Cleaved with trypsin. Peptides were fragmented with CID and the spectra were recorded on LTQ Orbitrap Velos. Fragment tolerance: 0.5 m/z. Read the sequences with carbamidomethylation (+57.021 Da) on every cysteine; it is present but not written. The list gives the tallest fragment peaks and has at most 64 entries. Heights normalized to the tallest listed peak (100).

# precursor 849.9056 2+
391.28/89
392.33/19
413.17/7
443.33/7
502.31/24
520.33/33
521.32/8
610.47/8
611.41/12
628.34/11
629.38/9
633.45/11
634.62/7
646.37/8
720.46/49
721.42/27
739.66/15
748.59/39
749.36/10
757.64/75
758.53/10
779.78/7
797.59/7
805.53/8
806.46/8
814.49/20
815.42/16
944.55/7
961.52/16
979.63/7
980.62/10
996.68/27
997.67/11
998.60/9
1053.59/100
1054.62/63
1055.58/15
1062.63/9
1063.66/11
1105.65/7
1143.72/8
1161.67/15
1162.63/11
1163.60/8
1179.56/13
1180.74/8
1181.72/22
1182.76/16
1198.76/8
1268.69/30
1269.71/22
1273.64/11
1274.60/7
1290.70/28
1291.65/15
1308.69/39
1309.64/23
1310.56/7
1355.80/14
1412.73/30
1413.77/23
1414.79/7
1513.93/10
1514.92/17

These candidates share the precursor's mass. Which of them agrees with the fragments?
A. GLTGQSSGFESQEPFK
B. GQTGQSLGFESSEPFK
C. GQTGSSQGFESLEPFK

The answer is GQTGSSQGFESLEPFK, option C. Compare the matched b and y ions: 4 for A, 8 for B and 17 for C.

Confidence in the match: almost certain
Matched peaks:
1053.59 y_9
391.28 y_3
757.64 y_14(2+)
1054.62 y_9+i
720.46 y_6
748.59 y_14-H2O(2+)
1308.69 b_13
520.33 y_4
1412.73 y_13
1268.69 y_11
1290.70 b_13-H2O
996.68 y_8
721.42 y_6+i
502.31 y_4-H2O
1309.64 b_13+i
1413.77 y_13+i
1181.72 y_10
1269.71 y_11+i
392.33 y_3+i
1182.76 y_10+i
961.52 b_10-H2O
1161.67 b_12-H2O
1355.80 y_12
1179.56 b_12
1162.63 b_12-H2O+i
997.67 y_8+i
633.45 y_5
628.34 b_7-H2O
1513.93 y_14
521.32 y_4+i
1180.74 b_12+i
646.37 b_7
413.17 b_5-H2O